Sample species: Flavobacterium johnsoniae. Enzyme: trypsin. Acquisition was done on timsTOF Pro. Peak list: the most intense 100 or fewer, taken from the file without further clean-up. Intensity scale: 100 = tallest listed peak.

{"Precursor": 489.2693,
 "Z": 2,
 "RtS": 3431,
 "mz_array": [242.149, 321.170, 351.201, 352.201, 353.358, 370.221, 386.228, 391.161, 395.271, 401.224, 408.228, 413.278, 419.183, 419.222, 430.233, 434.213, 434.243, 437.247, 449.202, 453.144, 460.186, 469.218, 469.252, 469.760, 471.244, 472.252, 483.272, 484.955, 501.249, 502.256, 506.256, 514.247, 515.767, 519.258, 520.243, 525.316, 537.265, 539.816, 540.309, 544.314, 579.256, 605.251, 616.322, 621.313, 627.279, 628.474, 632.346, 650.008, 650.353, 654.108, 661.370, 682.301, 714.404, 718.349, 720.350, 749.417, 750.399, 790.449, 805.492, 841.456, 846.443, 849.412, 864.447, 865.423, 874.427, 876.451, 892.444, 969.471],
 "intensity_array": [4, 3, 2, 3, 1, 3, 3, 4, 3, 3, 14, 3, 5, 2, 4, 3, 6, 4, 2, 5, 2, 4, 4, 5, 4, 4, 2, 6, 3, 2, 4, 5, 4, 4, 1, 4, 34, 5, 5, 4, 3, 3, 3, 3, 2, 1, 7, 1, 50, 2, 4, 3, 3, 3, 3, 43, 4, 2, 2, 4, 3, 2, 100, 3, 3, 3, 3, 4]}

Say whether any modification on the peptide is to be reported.
No, none.

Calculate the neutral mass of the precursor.
Mass (neutral) 976.524 Da, computed as (m/z − 1.00728) × 2.

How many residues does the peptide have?
The peptide has 9 residues.

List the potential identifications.
IDVIEGFGK (99%)

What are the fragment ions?
351.201 (y3+ +FGK), 408.228 (y4+ +G), 537.265 (y5+ +E), 650.353 (y6+ +I), 749.417 (y7+ +V), 864.447 (y8+ +D), 519.258 (y5-H2O+), 520.243 (y5-NH3+), 632.346 (y6-H2O+), 846.443 (y8-H2O+), 391.161 (int EGFG)

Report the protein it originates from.
Dihydrolipoyl dehydrogenase (SAMN05444388_102205, A0A1M5IQ39), residues 105 to 113; the same sequence is also encoded elsewhere (other genes: 1).

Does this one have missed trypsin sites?
Count: 0.

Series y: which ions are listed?
y3, y4, y5, y6, y7 and y8.